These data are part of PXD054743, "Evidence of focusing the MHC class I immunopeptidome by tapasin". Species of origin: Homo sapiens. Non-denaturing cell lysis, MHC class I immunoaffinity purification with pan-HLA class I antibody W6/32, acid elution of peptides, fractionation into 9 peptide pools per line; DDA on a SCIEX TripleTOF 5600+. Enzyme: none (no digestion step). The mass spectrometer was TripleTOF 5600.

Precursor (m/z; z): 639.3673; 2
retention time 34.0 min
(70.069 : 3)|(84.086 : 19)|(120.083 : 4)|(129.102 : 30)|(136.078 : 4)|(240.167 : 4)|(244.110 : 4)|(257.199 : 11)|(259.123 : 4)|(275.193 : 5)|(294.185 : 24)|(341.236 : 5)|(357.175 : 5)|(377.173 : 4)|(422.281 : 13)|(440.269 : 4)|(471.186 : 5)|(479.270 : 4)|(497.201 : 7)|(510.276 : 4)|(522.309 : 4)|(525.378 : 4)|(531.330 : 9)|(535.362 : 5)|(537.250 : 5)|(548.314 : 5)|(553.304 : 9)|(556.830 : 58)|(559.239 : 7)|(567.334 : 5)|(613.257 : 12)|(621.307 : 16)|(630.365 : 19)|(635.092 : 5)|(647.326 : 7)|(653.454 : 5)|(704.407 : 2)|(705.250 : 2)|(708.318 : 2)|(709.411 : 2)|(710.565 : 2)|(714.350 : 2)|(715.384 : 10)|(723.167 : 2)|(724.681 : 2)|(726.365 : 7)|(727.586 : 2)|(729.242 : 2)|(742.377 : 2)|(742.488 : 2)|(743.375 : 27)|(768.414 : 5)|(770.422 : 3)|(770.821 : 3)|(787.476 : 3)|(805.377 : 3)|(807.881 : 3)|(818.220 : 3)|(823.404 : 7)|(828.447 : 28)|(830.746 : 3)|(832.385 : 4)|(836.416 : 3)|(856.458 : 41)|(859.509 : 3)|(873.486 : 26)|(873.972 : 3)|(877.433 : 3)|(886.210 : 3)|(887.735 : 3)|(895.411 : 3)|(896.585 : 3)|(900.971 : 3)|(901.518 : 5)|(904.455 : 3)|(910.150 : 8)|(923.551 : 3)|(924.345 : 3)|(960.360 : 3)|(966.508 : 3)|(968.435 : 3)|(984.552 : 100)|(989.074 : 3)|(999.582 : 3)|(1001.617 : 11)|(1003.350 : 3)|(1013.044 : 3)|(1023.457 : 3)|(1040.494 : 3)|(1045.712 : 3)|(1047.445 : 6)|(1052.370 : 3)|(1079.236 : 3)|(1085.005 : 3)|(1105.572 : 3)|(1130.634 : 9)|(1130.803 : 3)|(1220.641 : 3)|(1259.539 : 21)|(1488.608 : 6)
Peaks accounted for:
ion	m/z
y2 +KF	294.19
y3 +K	422.28
y4 +L	535.36
y9 2+	531.33
b7	743.38
b8 +L	856.46
b9 +K	984.55
b10 2+ +K	556.83
b4-NH3	471.19
b6-NH3	613.26
b10-NH3 2+	548.31
prec-H2O 2+	630.37
internal KK	257.20
immonium F	120.08
ID: SEDRAALLKKF (0.99)
Mods: none
Precursor error: +4.8 ppm
Share of listed intensity explained: 42%
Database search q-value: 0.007
Precursor neutral mass: 1276.720 Da